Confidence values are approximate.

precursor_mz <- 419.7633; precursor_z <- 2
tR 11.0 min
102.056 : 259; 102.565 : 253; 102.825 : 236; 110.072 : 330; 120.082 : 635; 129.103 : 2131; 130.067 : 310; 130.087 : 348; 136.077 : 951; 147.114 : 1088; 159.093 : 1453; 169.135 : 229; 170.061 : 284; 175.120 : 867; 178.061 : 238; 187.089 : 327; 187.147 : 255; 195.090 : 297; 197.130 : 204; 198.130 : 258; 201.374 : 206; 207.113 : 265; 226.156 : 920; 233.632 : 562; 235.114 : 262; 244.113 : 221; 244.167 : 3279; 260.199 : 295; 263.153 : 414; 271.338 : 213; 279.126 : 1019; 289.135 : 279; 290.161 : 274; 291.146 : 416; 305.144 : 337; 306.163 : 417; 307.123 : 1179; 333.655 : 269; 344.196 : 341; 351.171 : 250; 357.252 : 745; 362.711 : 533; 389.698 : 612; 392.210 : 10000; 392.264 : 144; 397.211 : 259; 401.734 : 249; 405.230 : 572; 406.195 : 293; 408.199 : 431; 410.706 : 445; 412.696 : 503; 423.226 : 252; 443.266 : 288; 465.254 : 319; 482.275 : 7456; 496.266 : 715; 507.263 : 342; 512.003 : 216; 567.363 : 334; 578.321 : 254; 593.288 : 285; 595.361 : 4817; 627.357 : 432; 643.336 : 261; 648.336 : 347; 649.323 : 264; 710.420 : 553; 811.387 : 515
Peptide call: RPIDIPK (likely)
Precursor neutral mass: 837.512 Da
Ion assignments:
mz,ion
147.11,y1
244.17,y2
357.25,y3
482.28,b4
595.36,b5
129.10,y1-H2O
130.09,y1-NH3
226.16,y2-H2O
567.36,a5

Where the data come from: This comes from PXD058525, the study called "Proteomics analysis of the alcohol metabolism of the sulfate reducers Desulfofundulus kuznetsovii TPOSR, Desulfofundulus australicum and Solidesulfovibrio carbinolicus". Sample details: material: cells; genotype: wild type; treatment: electron donor: ethanol; dose: 20 mM; medium: sulfate basal medium with cobalt and vitamin B12; time: mid-exponential phase. The protease used was trypsin. How were the spectra acquired? On Orbitrap Exploris 480, using HCD.